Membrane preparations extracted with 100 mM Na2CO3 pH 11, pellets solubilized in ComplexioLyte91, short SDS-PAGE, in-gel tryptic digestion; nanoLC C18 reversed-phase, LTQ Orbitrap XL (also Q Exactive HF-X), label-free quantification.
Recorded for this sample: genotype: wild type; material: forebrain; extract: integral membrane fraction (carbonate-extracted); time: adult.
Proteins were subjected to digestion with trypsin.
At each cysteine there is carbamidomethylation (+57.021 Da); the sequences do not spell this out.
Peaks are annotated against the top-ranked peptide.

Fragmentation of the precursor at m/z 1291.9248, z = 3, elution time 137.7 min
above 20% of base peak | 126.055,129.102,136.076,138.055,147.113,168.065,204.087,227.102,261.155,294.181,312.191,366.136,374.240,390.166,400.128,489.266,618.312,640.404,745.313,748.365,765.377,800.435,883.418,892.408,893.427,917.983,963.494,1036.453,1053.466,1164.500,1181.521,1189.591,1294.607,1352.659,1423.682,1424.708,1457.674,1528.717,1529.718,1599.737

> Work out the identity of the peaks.
129.102 [y1-H2O] | 136.076 [immonium Y] | 147.113 [y1] | 227.102 [int(PE)] | 261.155 [y2] | 312.191 [b6-NH3^2+] | 374.240 [y3] | 390.166 [int(YPE)] | 489.266 [y4] | 618.312 [y5] | 640.404 [b6] | 748.365 [int(PLTICY)] | 765.377 [y6] | 800.435 [b7] | 883.418 [b16-NH3^2+] | 893.427 [y7] | 963.494 [b8] | 1036.453 [y8-NH3] | 1053.466 [y8] | 1164.500 [y9-NH3] | 1181.521 [y9] | 1189.591 [b10] | 1294.607 [y10] | 1352.659 [b11] | 1423.682 [b12] | 1457.674 [y11] | 1528.717 [y12] | 1529.718 [y12 iso1] | 1599.737 [y13]

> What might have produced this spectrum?
KSPLTICYPEYAGSNTYEEAAAYIQCQFEDLNK 99%

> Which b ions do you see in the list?
b6, b7, b8, b10, b11 and b12.

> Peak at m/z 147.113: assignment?
m/z: 147.113 | Ion: y1 | Description: the last residue (K), charge 1+

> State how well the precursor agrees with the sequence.
Error in ppm: -0.6 (calculated m/z 1291.9256).